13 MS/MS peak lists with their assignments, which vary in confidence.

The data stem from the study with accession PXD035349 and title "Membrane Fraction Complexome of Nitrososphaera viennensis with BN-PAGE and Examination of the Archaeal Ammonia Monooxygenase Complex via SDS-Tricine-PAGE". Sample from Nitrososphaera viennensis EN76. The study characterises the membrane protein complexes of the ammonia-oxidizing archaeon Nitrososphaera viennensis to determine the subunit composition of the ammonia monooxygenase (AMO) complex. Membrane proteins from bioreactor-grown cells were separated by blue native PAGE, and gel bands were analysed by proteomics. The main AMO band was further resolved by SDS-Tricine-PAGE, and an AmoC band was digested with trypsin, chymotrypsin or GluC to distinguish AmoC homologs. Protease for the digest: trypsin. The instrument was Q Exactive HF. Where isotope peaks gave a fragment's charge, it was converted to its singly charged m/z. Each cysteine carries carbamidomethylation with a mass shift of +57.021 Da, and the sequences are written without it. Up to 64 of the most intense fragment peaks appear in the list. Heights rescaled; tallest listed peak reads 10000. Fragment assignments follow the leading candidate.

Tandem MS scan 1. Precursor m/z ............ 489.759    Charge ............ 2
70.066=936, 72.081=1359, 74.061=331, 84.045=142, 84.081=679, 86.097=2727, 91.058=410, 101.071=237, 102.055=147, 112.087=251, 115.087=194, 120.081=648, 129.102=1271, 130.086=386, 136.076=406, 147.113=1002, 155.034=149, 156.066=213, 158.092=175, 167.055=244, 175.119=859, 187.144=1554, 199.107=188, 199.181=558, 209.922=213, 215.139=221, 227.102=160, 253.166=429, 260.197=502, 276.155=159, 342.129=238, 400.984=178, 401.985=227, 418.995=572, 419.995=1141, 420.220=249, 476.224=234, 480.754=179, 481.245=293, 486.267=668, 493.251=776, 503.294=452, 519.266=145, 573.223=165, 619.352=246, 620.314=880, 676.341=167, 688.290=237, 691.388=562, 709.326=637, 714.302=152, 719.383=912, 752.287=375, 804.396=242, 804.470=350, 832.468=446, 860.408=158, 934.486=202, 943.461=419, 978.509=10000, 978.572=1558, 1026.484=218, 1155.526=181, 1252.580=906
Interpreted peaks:
| m/z | ion |
|---|---|
| 175.119 | y1 +R |
| 493.251 | y3 +W(kyn)Q |
| 709.326 | y5 +TD |
| 486.267 | b4 |
| 676.341 | b5 +W(kyn) |
| 804.396 | b6 +Q |
| 158.092 | y1-NH3 |
| 476.224 | y3-NH3 |
| 253.166 | b2-NH3 |
| 480.754 | precursor-H2O++ |
| 481.245 | precursor-NH3++ |
| 978.509 | precursor |
| 74.061 | imm(T) |
| 84.045 | imm(Q-NH3) |
| 86.097 | imm(L/I) |
| 101.071 | imm(Q) |
| 112.087 | imm(R-NH3) |
Potential peptides:
- LRTDW(kyn)QR (confidence 45%)
Measured neutral mass: 977.503 Da

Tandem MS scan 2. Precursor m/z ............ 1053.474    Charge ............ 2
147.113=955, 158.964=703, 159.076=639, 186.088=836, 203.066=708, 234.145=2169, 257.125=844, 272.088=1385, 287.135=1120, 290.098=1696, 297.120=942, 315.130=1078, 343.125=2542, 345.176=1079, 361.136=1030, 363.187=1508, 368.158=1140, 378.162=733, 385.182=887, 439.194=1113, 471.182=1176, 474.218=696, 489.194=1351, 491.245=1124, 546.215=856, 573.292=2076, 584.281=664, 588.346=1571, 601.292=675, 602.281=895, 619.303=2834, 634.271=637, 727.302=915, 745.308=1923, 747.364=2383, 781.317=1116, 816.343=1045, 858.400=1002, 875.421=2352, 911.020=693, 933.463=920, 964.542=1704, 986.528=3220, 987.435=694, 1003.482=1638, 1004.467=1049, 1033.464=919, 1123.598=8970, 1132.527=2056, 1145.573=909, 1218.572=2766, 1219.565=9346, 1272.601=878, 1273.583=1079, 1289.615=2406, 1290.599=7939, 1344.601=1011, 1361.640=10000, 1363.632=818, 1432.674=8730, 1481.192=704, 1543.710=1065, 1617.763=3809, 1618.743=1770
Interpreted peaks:
| m/z | ion |
|---|---|
| 147.113 | y1 +K |
| 234.145 | y2 +S |
| 363.187 | y3 +E |
| 491.245 | y4 +Q |
| 619.303 | y5 +Q |
| 747.364 | y6 +Q |
| 875.421 | y7 +Q |
| 1004.467 | y8 +Q(deam) |
| 1132.527 | y9 +Q |
| 1219.565 | y10 +S |
| 1290.599 | y11 +A |
| 1361.640 | y12 +A |
| 1432.674 | y13 +A |
| 1617.763 | y15 +GQ |
| 203.066 | b2 +SD |
| 290.098 | b3 +S |
| 361.136 | b4 +A |
| 489.194 | b5 +Q |
| 546.215 | b6 +G |
| 745.308 | b8 +QA |
| 816.343 | b9 +A |
| 345.176 | y3-H2O |
| 474.218 | y4-NH3 |
| 601.292 | y5-H2O |
| 602.281 | y5-NH3 |
| 858.400 | y7-NH3 |
| 987.435 | y8-NH3 |
| 1273.583 | y11-NH3 |
| 1344.601 | y12-NH3 |
| 1543.710 | y14-NH3 |
| 272.088 | b3-H2O |
| 343.125 | b4-H2O |
| 471.182 | b5-H2O |
| 727.302 | b8-H2O |
| 159.076 | internal-SA |
| 186.088 | internal-QG |
| 257.125 | internal-QQ |
| 287.135 | internal-SAQ |
| 385.182 | internal-QQQ |
Potential peptides:
- SDSAQGQAAASQQ(deam)QQQQESK (confidence 50%)
- SDSAQGQAAASQ(deam)QQQQQESK (confidence 45%)
Species: Nitrososphaera viennensis | Measured neutral mass: 2104.933 Da

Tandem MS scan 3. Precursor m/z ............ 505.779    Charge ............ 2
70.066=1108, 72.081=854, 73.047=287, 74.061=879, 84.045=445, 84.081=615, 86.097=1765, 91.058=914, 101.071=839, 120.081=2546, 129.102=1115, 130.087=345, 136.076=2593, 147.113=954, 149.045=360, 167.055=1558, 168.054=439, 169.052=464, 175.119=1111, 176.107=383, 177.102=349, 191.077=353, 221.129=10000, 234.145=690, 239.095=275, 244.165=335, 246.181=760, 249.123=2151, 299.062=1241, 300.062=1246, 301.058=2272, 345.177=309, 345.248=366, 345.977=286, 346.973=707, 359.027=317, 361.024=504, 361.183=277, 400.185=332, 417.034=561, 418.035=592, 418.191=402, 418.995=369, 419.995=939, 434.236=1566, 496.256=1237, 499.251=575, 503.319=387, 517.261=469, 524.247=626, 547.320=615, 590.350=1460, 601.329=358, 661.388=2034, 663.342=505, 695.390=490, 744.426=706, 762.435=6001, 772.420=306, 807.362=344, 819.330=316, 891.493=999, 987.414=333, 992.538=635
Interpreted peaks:
| m/z | ion |
|---|---|
| 147.113 | y1 +K |
| 246.181 | y2 +V |
| 345.248 | y3 +V |
| 503.319 | y5 +SA |
| 590.350 | y6 +S |
| 661.388 | y7 +A |
| 762.435 | y8 +T |
| 249.123 | b2 +TF |
| 129.102 | y1-H2O |
| 130.087 | y1-NH3 |
| 744.426 | y8-H2O |
| 891.493 | y9-H2O |
| 74.061 | a1 |
| 221.129 | a2 |
| 345.177 | internal-SSAV |
| 72.081 | imm(V) |
| 84.081 | imm(K-NH3) |
| 120.081 | imm(F) |
Potential peptides:
- TFTASSAVVK (confidence 99%)
Species: Nitrososphaera viennensis | Measured neutral mass: 1009.543 Da | Termini: one end was not made by the enzyme

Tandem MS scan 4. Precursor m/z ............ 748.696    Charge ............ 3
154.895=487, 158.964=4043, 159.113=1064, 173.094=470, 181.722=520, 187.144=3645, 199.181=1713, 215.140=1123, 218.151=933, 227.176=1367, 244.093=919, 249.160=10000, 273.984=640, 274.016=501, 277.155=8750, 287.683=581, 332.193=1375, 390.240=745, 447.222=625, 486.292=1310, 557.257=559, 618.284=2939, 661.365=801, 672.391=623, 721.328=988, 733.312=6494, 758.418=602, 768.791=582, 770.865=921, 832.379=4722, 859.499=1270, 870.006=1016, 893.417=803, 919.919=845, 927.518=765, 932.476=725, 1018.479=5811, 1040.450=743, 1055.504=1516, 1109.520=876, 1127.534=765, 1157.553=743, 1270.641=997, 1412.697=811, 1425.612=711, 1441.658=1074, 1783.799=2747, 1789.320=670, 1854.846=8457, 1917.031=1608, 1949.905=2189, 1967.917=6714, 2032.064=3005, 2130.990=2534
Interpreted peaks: no assignments
Potential peptides: unidentified
Measured neutral mass: 2243.066 Da

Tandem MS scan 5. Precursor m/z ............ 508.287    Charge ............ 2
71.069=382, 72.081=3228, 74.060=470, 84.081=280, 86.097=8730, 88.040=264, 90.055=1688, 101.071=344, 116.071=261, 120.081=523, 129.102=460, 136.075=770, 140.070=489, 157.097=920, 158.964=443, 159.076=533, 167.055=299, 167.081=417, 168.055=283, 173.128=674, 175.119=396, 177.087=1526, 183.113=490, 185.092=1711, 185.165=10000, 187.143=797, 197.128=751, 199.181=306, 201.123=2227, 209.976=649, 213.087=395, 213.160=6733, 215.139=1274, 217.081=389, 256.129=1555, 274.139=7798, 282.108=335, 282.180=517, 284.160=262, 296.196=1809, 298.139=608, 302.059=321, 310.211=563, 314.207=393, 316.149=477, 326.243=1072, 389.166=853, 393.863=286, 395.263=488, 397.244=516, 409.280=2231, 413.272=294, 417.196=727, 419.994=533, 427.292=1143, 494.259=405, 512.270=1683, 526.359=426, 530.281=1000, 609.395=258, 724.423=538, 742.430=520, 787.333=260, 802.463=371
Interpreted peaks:
| m/z | ion |
|---|---|
| 90.055 | y1 +A |
| 177.087 | y2 +S |
| 274.139 | y3 +P |
| 389.166 | y4 +D |
| 213.160 | b2 +VI |
| 326.243 | b3 +L |
| 427.292 | b4 +T |
| 526.359 | b5 +V |
| 742.430 | b7 +TD |
| 159.076 | y2-H2O |
| 256.129 | y3-H2O |
| 409.280 | b4-H2O |
| 609.395 | b6-H2O |
| 724.423 | b7-H2O |
| 185.165 | a2 |
| 157.097 | internal-PS-CO |
| 167.081 | internal-PS-H2O |
| 173.128 | internal-TV-CO |
| 183.113 | internal-TV-H2O |
| 185.092 | internal-PS |
| 187.143 | internal-LT-CO |
| 197.128 | internal-LT-H2O |
| 201.123 | internal-TV |
| 213.087 | internal-DP |
| 215.139 | internal-LT |
| 217.081 | internal-TD |
| 296.196 | internal-LTV-H2O |
| 298.139 | internal-VTD-H2O |
| 314.207 | internal-LTV |
| 316.149 | internal-VTD |
| 417.196 | internal-TVTD |
| 72.081 | imm(V) |
| 74.060 | imm(T) |
| 86.097 | imm(L/I) |
| 88.040 | imm(D) |
Potential peptides:
- VILTVTDPSA (confidence 99%)
Species: Nitrososphaera viennensis | Measured neutral mass: 1014.559 Da | Termini: one end was not made by the enzyme

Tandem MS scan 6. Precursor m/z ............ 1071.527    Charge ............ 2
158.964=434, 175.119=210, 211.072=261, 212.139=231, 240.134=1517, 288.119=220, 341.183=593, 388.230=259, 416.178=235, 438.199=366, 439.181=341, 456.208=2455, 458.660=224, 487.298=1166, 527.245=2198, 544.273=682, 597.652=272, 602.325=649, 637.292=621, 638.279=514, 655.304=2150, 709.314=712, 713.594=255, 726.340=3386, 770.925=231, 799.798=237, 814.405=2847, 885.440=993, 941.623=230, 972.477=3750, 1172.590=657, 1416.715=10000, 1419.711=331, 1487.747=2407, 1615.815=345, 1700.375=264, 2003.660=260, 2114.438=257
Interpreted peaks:
| m/z | ion |
|---|---|
| 175.119 | y1 +R |
| 388.230 | y3 +NV |
| 487.298 | y4 +V |
| 602.325 | y5 +D |
| 814.405 | y7 +PD |
| 885.440 | y8 +A |
| 972.477 | y9 +S |
| 1172.590 | y11 +TV |
| 1416.715 | y13 +PF |
| 1487.747 | y14 +A |
| 1615.815 | y15 +Q |
| 240.134 | b2 +(+26)-VN |
| 341.183 | b3 +T |
| 456.208 | b4 +D |
| 527.245 | b5 +A |
| 655.304 | b6 +Q |
| 726.340 | b7 +A |
| 438.199 | b4-H2O |
| 439.181 | b4-NH3 |
| 637.292 | b6-H2O |
| 638.279 | b6-NH3 |
| 709.314 | b7-NH3 |
| 212.139 | a2 |
| 288.119 | internal-TDA |
| 416.178 | internal-TDAQ |
Potential peptides:
- (+26)-VNTDAQAPFTVSAPDDVNVR (confidence 75%)
Measured neutral mass: 2141.039 Da

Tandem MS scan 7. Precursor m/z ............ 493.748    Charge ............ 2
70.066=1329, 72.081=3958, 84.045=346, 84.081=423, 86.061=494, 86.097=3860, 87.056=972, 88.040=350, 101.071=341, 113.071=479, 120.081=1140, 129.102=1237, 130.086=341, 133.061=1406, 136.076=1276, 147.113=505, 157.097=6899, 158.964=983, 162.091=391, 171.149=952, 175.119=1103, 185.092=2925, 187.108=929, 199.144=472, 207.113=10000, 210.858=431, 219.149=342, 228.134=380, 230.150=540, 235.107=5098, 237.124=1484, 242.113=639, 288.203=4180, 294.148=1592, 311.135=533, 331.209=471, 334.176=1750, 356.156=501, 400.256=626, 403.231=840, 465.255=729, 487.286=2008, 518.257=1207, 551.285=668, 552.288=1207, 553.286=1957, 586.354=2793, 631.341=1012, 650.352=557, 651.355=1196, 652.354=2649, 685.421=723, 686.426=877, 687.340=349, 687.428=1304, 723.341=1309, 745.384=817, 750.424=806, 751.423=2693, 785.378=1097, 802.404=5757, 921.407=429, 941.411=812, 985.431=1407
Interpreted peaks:
| m/z | ion |
|---|---|
| 175.119 | y1 +R |
| 288.203 | y2 +L |
| 403.231 | y3 +D |
| 518.257 | y4 +D |
| 631.341 | y5 +L |
| 745.384 | y6 +N |
| 802.404 | y7 +G |
| 185.092 | b2 +(+26)-SA |
| 242.113 | b3 +G |
| 356.156 | b4 +N |
| 785.378 | y7-NH3 |
| 86.061 | a1 |
| 157.097 | a2 |
| 86.097 | imm(L/I) |
| 87.056 | imm(N) |
| 88.040 | imm(D) |
Potential peptides:
- (+26)-SAGNLDDLR (confidence 75%)
Measured neutral mass: 985.481 Da

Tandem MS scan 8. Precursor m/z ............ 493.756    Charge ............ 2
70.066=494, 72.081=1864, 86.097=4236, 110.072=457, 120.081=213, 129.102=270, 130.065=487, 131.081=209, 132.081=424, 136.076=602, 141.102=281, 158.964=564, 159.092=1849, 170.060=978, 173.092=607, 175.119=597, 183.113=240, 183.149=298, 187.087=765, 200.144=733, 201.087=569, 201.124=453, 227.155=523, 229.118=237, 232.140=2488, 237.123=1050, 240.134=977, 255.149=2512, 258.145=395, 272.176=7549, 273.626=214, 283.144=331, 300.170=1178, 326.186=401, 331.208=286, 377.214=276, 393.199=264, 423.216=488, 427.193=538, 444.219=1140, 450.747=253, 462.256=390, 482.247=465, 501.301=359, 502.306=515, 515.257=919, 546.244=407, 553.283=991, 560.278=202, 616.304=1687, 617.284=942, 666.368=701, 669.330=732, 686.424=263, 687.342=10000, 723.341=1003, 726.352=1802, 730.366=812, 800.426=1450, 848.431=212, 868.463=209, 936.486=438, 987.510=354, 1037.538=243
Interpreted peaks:
| m/z | ion |
|---|---|
| 175.119 | y1 +R |
| 232.140 | y2 +G |
| 444.219 | y4 +PD |
| 515.257 | y5 +A |
| 616.304 | y6 +T |
| 687.342 | y7 +A |
| 800.426 | y8 +I |
| 300.170 | b2 +WI |
| 427.193 | y4-NH3 |
| 669.330 | y7-H2O |
| 272.176 | a2 |
| 173.092 | internal-AT |
| 70.066 | imm(P) |
| 86.097 | imm(L/I) |
| 159.092 | imm(W) |
Potential peptides:
- WIATAPDGR (confidence 99%)
Species: Nitrososphaera viennensis | Measured neutral mass: 985.497 Da | Termini: one end was not made by the enzyme

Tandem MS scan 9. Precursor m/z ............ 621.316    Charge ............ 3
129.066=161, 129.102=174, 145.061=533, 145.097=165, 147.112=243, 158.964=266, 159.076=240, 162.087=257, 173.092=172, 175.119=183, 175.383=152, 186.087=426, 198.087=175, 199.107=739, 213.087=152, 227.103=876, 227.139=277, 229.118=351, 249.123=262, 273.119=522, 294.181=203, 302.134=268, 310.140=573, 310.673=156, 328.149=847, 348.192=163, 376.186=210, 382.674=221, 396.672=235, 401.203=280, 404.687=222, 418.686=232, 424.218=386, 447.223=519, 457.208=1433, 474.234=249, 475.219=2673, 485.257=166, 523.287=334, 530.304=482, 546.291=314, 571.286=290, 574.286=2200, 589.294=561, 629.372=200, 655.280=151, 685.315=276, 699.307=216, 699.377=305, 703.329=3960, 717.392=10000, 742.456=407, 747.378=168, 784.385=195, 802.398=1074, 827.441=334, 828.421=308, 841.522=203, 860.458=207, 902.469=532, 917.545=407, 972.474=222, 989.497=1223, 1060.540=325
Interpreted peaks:
| m/z | ion |
|---|---|
| 147.112 | y1 +K |
| 294.181 | y2 +F |
| 523.287 | y4 +TQ |
| 310.673 | y5++ +P |
| 717.392 | y6 +P |
| 902.469 | y8 +GQ |
| 989.497 | y9 +S |
| 1060.540 | y10 +A |
| 227.103 | b2 +(+26)-AE |
| 328.149 | b3 +T |
| 475.219 | b4 +F |
| 574.286 | b5 +V |
| 703.329 | b6 +E |
| 802.398 | b7 +V |
| 129.102 | y1-H2O |
| 699.377 | y6-H2O |
| 827.441 | y7-H2O |
| 828.421 | y7-NH3 |
| 972.474 | y9-NH3 |
| 310.140 | b3-H2O |
| 457.208 | b4-H2O |
| 685.315 | b6-H2O |
| 784.385 | b7-H2O |
| 199.107 | a2 |
| 447.223 | a4 |
| 546.291 | a5 |
| 145.061 | internal-SG |
| 159.076 | internal-AS |
| 186.087 | internal-GQ |
| 229.118 | internal-VE |
| 249.123 | internal-TF |
| 273.119 | internal-SGQ |
| 348.192 | internal-TFV |
| 376.186 | internal-FVE |
| 424.218 | internal-QPPT |
| 474.234 | internal-PTQF |
| 571.286 | internal-PPTQF |
Potential peptides:
- (+26)-AETFVEVASGQPPTQFK (confidence 90%)
Species: Nitrososphaera viennensis | Measured neutral mass: 1860.926 Da

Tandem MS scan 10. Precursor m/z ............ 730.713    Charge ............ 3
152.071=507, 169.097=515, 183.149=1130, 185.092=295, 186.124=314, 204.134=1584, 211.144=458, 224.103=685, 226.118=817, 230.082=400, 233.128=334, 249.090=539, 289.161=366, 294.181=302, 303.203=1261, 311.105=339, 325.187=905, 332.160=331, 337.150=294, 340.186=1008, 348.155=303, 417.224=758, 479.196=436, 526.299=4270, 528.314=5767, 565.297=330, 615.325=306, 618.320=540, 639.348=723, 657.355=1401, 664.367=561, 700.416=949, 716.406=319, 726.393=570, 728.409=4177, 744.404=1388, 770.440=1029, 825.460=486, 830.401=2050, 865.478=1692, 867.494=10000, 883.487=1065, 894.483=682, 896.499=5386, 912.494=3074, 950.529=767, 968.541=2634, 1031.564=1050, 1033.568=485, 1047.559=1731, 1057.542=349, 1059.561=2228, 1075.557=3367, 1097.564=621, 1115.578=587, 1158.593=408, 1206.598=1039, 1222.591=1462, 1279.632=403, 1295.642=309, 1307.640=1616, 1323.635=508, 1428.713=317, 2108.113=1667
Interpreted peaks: no assignments
Potential peptides: none found
Measured neutral mass: 2189.117 Da

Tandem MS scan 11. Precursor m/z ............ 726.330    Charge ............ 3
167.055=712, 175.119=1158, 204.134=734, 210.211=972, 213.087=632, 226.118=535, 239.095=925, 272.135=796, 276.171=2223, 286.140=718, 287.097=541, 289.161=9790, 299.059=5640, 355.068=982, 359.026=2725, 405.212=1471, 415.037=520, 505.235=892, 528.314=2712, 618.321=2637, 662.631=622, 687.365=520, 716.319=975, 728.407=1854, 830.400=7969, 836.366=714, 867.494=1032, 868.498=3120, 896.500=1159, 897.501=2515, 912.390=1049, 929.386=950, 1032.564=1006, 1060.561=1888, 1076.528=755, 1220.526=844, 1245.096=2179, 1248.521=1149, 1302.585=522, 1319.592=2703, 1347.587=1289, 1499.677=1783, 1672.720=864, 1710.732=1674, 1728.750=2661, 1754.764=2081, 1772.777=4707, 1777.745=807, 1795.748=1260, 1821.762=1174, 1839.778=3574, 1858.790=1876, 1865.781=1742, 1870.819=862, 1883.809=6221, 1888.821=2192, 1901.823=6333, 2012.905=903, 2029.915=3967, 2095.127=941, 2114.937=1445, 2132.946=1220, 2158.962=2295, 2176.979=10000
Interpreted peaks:
| m/z | ion |
|---|---|
| 175.119 | y1 +R |
| 289.161 | y2 +N |
| 505.235 | y4 +TD |
| 618.321 | y5 +I |
| 830.400 | y7 +PD |
| 1076.528 | y9 +FV |
| 836.366 | y15++ |
| 1772.777 | y16 +T |
| 1901.823 | y17 +E |
| 2029.915 | y18 +K |
| 276.171 | b2 +FK |
| 405.212 | b3 +E |
| 1248.521 | b11 |
| 1347.587 | b12 +V |
| 1888.821 | b17 |
| 272.135 | y2-NH3 |
| 716.319 | y6-NH3 |
| 1754.764 | y16-H2O |
| 1883.809 | y17-H2O |
| 1870.819 | b17-H2O |
| 1220.526 | a11 |
| 1319.592 | a12 |
| 2176.979 | precursor |
| 213.087 | internal-PD |
Potential peptides:
- FKETGDNTGIFVPDITDNR and a calcium ion in place of two protons (+37.947 Da), position not fixed by the fragments (confidence 90%)
Species: Nitrososphaera viennensis | Measured neutral mass: 2175.968 Da

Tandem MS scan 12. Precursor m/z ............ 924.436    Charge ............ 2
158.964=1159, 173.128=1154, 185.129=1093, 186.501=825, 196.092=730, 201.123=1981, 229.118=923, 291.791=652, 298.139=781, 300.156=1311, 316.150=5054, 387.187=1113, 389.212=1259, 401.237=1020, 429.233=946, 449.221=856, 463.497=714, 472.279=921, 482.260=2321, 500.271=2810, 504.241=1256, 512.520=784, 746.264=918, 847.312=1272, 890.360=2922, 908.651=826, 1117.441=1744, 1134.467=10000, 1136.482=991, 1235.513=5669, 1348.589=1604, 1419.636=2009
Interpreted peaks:
| m/z | ion |
|---|---|
| 389.212 | y4 |
| 504.241 | y5 +D |
| 1134.467 | y10 |
| 1235.513 | y11 +T |
| 1348.589 | y12 +I |
| 1419.636 | y13 +A |
| 201.123 | b2 +SL |
| 316.150 | b3 +D |
| 429.233 | b4 +I |
| 500.271 | b5 +A |
| 890.360 | y8-H2O |
| 1117.441 | y10-NH3 |
| 298.139 | b3-H2O |
| 482.260 | b5-H2O |
| 173.128 | a2 |
| 401.237 | a4 |
| 472.279 | a5 |
| 185.129 | internal-IA |
| 229.118 | internal-LD |
| 300.156 | internal-DIA |
| 746.264 | internal-PEW(ox)SDD |
Potential peptides:
- SLDIAITPEW(ox)SDDGNAK (confidence 65%)
- SLDIAITP(ox)EWSDDGNAK (confidence 10%)
Measured neutral mass: 1846.857 Da

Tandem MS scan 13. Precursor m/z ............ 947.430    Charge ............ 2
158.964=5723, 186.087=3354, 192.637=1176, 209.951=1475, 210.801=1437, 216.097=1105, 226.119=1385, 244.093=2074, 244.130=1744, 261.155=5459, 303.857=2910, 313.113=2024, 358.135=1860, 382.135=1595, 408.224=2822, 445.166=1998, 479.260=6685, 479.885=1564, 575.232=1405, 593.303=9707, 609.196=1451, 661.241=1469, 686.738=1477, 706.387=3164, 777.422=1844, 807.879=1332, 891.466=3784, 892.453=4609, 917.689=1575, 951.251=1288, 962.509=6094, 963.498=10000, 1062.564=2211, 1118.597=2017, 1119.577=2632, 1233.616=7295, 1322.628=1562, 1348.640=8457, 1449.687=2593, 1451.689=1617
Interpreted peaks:
| m/z | ion |
|---|---|
| 261.155 | y2 +NK |
| 408.224 | y3 +F |
| 479.260 | y4 +A |
| 593.303 | y5 +N |
| 706.387 | y6 +I |
| 777.422 | y7 +A |
| 892.453 | y8 +N(deam) |
| 1062.564 | y10 +VA |
| 1119.577 | y11 +G |
| 1233.616 | y12 +N |
| 1348.640 | y13 +D |
| 1449.687 | y14 +T |
| 244.093 | b3 +GDA |
| 358.135 | b4 +N |
| 445.166 | b5 +S |
| 661.241 | b7 +TD |
| 244.130 | y2-NH3 |
| 216.097 | a3 |
| 186.087 | internal-AN |
Potential peptides:
- GDANSTDNGVAN(deam)AINAFNK (confidence 45%)
- GDANSTDN(deam)GVANAINAFNK (confidence 45%)
Species: Nitrososphaera viennensis | Measured neutral mass: 1892.845 Da